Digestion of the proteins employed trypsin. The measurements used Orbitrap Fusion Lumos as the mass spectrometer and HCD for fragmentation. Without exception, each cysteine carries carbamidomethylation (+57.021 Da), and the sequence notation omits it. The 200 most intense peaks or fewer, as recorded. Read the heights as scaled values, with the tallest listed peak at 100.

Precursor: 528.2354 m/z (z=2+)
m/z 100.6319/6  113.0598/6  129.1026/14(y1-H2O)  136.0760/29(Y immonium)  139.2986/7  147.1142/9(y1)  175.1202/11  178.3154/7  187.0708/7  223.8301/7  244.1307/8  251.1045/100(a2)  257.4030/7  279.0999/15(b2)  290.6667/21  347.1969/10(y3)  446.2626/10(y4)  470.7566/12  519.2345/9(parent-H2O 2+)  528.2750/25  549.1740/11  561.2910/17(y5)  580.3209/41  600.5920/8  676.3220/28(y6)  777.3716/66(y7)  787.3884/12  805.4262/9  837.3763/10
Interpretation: DYTDDVAEK
Probability correct: 0.99
Other possibilities: -
Modifications: none; Chemical formula: C44H66N10O20; Explained intensity: 59%